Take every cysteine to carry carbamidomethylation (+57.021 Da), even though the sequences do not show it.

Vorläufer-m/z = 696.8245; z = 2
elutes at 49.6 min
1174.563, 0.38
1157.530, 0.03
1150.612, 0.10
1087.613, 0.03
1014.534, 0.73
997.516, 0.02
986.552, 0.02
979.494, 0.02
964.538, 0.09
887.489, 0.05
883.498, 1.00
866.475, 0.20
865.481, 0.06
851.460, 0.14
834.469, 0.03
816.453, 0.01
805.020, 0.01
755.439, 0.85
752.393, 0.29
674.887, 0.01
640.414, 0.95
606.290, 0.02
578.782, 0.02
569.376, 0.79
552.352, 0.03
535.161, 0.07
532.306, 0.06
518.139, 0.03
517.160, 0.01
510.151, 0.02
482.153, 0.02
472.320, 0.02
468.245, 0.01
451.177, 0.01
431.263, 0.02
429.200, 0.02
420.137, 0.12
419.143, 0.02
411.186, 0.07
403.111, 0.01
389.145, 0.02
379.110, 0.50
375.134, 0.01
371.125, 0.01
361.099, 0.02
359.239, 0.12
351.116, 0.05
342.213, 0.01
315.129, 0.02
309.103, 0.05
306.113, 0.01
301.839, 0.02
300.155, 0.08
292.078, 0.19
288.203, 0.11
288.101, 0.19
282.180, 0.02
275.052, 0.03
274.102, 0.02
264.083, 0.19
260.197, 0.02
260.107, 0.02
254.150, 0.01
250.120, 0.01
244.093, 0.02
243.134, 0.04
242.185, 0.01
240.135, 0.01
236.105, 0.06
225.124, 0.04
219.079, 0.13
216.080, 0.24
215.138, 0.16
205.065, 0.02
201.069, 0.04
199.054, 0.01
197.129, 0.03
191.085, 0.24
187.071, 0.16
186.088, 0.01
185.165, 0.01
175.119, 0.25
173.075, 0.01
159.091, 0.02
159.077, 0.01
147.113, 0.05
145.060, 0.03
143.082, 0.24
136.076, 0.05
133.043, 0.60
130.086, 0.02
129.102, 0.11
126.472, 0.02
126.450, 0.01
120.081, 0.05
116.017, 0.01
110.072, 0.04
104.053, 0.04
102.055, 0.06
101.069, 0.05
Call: SMCMQDAPLAIR - 0.99
Precursor mass error: -1.1 ppm | Protein: Beta-glucosidase cel3A (SMACR_04515, A0A8S8ZR20) | Position in protein: 101-112 | Taxon: Sordaria macrospora | Neutral mass: 1391.634 Da | Order taken from the database: S1-M2
Fragment ions: {"175.119": "y1", "288.203": "y2", "359.239": "y3", "472.320": "y4", "569.376": "y5", "640.414": "y6", "755.439": "y7", "883.498": "y8", "1014.534": "y9", "1174.563": "y10", "219.079": "b2", "379.110": "b3", "510.151": "b4", "342.213": "y3-17", "552.352": "y5-17", "865.481": "y8-18", "866.475": "y8-17", "997.516": "y9-17", "578.782": "y10-18^2", "201.069": "b2-18", "361.099": "b3-18", "191.085": "a2", "351.116": "a3", "482.153": "a4", "159.077": "internal-DA-28", "187.071": "internal-DA", "244.093": "internal-QD", "260.107": "internal-MQ", "264.083": "internal-MC-28", "282.180": "internal-APL", "292.078": "internal-MC", "315.129": "internal-QDA", "375.134": "internal-MQD", "420.137": "internal-CMQ", "535.161": "internal-CMQD", "101.069": "immonium Q", "104.053": "immonium M", "133.043": "immonium C(cam)"}

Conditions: The material is from Sordaria macrospora. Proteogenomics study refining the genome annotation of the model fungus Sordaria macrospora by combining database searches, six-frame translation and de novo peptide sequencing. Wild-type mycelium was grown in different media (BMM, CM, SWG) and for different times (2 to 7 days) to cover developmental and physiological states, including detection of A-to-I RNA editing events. Protease for the digest: trypsin.